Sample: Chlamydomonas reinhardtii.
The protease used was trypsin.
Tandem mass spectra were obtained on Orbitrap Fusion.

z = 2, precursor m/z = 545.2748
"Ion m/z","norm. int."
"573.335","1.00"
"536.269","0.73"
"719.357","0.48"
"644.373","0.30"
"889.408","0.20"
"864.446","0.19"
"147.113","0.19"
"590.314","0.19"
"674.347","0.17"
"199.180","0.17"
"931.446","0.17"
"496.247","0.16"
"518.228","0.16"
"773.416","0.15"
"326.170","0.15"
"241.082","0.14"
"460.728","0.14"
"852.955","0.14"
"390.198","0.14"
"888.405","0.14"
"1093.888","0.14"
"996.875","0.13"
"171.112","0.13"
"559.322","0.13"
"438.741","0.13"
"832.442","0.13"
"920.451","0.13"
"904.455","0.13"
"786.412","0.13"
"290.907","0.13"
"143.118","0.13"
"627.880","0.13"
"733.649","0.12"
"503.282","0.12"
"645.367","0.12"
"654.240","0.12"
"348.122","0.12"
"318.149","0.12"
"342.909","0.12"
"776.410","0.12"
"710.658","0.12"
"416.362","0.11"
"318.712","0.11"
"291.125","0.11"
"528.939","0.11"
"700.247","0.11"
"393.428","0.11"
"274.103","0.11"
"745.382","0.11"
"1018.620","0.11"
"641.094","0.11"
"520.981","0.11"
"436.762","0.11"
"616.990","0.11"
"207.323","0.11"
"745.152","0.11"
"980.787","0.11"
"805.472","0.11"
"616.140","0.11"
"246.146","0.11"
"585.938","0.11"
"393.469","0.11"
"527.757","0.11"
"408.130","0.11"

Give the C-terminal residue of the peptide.
K = lysine.

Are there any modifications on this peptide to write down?
No reportable modification.

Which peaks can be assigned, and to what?
y1 +K 147.113, y3 +NE 390.198, y4 +I 503.282, y5 +S 590.314, y6 +E 719.357, y7 +I 832.442, b2-NH3 241.082, parent-H2O²⁺ 536.269

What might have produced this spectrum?
QEIESINEK
Certainty: confident, 99%

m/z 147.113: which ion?
The m/z 147.113 peak is y1, meaning the last residue (K), charge 1+.

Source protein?
Guanylate kinase 1 (CHLRE_09g394102v5, A0A2K3DEF1), residues 194 to 202.

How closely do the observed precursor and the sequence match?
The m/z should be 545.2748 in theory, so the error is +0.1 ppm.

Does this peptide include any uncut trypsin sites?
None present.